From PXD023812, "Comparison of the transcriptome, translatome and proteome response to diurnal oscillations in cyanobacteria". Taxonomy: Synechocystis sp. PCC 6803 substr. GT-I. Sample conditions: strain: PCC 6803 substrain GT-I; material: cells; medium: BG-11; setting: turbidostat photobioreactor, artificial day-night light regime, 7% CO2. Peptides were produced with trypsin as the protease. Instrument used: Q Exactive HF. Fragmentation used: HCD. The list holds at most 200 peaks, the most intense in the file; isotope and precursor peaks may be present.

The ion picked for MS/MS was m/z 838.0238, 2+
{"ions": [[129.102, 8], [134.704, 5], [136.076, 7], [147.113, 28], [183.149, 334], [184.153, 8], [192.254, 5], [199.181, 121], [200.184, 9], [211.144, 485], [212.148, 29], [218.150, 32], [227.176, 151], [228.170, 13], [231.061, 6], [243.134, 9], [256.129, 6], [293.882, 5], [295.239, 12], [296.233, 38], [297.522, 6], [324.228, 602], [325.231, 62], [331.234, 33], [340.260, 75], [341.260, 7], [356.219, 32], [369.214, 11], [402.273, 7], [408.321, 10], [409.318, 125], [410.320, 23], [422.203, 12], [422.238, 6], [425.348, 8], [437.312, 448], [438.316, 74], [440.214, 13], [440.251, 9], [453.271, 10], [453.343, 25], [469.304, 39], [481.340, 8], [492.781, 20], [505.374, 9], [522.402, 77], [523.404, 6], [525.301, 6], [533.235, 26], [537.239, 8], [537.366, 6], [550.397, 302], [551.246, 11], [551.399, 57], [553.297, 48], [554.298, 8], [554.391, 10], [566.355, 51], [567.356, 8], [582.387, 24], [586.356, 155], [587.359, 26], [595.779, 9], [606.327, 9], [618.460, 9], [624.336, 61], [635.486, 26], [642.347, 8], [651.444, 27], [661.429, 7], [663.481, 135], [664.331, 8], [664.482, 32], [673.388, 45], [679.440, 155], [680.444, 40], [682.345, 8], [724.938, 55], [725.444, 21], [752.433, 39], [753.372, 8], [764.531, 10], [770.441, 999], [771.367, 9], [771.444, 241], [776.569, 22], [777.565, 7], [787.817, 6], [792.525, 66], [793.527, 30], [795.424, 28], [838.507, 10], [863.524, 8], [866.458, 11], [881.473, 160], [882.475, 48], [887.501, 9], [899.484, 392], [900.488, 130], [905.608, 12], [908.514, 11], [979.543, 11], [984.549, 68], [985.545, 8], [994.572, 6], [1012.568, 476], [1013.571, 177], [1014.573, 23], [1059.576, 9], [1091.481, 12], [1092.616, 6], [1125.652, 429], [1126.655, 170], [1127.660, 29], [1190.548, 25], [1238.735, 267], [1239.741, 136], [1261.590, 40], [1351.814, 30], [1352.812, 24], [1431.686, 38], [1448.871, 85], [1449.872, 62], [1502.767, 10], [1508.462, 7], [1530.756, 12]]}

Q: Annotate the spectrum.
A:
mz,ion
770.441,y8
324.228,b3
211.144,internal LP
1012.568,y10
437.312,b4
1125.652,y11
899.484,y9
183.149,internal LP-CO
550.397,b5
1238.735,y12
771.444,y8 isotope
1013.571,y10 isotope
1126.655,y11 isotope
881.473,y9-H2O
586.356,y6
679.440,internal PIILLE
227.176,b2
1239.741,y12 isotope
663.481,b6
900.488,y9 isotope
409.318,a4
199.181,a2
1448.871,y14
522.402,a5
340.260,internal IIL
438.316,b4 isotope
325.231,b3 isotope
1449.872,y14 isotope
551.399,b5 isotope
724.938,y14 2+
882.475,y9-H2O isotope
553.297,internal PSPSAL
673.388,y7
680.444,internal PIILLE isotope
469.304,internal ILLE
752.433,y8-H2O
296.233,a3
331.234,y3
218.150,y2
664.482,b6 isotope
356.219,internal LLE
1351.814,y13
212.148,internal LP isotope
1127.660,y11 2nd isotope
147.113,y1
587.359,y6 isotope
635.486,a6
453.343,internal IILL
1352.812,y13 isotope
410.320,a4 isotope
1014.573,y10 2nd isotope
776.569,b7
725.444,y14 2+ isotope
440.214,internal PSPSA
905.608,b8
369.214,internal PSAL
453.271,internal LLEP
200.184,a2 isotope
440.251,internal PSALA
243.134,internal LE
129.102,y1-H2O
184.153,internal LP-CO isotope
554.298,internal PSPSAL isotope
402.273,y4
341.260,internal IIL isotope
256.129,internal PSA
523.404,a5 isotope

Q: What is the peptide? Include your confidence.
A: {"LLPIILLEPSPSALAK": "99%"}

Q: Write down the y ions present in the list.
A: y1, y2, y3, y4, y6, y7, y8, y9, y10, y11, y12, y13 and y14.